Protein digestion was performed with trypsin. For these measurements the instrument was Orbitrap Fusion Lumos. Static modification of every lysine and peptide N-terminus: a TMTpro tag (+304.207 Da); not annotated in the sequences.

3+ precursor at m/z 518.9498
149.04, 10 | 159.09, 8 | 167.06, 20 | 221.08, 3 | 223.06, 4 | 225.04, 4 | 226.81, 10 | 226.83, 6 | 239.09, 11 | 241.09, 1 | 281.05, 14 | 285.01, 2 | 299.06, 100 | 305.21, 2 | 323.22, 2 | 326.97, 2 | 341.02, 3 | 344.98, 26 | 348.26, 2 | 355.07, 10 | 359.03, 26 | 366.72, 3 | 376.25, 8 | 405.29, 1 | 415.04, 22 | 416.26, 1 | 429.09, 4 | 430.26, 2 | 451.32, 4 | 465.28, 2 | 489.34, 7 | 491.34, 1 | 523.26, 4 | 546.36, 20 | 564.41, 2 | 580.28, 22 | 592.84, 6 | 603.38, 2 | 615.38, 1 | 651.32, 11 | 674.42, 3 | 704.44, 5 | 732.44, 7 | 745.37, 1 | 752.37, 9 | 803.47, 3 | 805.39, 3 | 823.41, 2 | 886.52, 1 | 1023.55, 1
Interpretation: ALGWATAGGSGFR
Reliability: 99%
PTMs: only the fixed ones | Precursor mass error: +0.0 ppm | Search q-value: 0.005 | Measured neutral mass: 1553.828 Da | Specificity: one end was not made by the enzyme
Identified fragments:
m/z 159.09: imm W
m/z 305.21: intact tag
m/z 348.26: a1
m/z 376.25: b1
m/z 489.34: b2
m/z 523.26: y5
m/z 546.36: b3
m/z 580.28: y6
m/z 651.32: y7
m/z 704.44: a4
m/z 732.44: b4
m/z 752.37: y8
m/z 803.47: b5
m/z 805.39: y9-H2O
m/z 823.41: y9
m/z 886.52: b6-H2O